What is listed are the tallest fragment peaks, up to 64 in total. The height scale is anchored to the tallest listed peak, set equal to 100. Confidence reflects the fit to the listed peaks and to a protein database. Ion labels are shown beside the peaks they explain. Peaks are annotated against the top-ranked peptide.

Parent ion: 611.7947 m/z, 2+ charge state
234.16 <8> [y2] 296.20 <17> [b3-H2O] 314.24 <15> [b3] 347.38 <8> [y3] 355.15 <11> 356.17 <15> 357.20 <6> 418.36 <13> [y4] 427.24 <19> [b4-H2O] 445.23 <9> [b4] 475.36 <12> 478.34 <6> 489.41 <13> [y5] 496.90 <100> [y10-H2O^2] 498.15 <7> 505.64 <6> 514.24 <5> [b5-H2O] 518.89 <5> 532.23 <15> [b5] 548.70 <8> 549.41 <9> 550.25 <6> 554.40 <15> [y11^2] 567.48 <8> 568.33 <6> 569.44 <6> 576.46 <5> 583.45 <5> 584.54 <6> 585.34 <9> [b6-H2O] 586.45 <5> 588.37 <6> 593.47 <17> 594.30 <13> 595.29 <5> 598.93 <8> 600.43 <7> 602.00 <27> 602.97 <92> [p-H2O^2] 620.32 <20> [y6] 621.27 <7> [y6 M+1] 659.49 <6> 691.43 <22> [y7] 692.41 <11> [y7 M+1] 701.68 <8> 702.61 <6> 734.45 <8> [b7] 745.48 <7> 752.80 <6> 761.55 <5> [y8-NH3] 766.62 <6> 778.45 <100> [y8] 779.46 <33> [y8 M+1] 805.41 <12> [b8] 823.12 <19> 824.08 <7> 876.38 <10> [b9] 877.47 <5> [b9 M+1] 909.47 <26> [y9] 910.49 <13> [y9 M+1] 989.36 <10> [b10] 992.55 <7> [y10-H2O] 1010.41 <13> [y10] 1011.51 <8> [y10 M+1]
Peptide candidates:
  DPTMSAMAALSK, near certain, 99%
PTMs: none; Mass error: +1.2 ppm; Share of listed intensity explained: 70%; Bonds covered: 10 of 11; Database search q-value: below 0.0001

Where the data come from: Species in the dataset: Bathymodiolus thermophilus and Bathymodiolus azoricus. Sample conditions: material: gill tissue. The protease used was trypsin. Expect fragment mass errors of up to 0.5 m/z.